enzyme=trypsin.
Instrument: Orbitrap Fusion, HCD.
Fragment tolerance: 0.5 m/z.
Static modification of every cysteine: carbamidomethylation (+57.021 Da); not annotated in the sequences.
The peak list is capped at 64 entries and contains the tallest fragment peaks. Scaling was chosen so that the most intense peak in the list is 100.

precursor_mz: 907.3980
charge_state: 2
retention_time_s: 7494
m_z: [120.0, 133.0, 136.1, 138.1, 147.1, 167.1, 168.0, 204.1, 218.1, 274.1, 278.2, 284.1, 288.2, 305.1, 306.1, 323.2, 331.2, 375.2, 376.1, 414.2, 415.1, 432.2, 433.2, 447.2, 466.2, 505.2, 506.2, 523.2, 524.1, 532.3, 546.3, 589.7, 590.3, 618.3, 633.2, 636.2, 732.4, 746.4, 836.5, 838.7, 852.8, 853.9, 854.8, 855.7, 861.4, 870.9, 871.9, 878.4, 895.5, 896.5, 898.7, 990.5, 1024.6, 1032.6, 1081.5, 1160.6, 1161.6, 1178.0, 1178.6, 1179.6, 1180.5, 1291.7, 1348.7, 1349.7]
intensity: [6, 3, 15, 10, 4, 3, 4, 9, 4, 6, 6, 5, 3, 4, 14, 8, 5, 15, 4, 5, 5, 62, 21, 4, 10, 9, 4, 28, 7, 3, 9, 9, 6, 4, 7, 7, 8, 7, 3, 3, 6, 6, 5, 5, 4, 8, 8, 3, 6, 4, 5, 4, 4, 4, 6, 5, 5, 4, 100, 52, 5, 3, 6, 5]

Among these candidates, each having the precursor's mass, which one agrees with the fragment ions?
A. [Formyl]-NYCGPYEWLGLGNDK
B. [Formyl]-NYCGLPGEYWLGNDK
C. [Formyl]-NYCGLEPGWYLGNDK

B, sequence [Formyl]-NYCGLPGEYWLGNDK. Ion matches (b and y): 10 for A, 17 for B and 14 for C.

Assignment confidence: fairly high
Marked peaks: imm Y = 136.1, y1 = 147.1, a2 = 278.2, b2-H2O = 288.2, b2 = 306.1, y4 = 433.2, b3 = 466.2, b4-H2O = 505.2, b4 = 523.2, b4 iso1 = 524.1, y5 = 546.3, y10^2+ = 589.7, b5-H2O = 618.3, b5 = 636.2, y6 = 732.4, y14^2+ = 836.5, y7-NH3 = 878.4, y7 = 895.5, y7 iso1 = 896.5, y8 = 1024.6, y9 = 1081.5, y10-H2O = 1160.6, y10-NH3 = 1161.6, y10 = 1178.6, y10 iso1 = 1179.6, y11 = 1291.7, y12 = 1348.7, y12 iso1 = 1349.7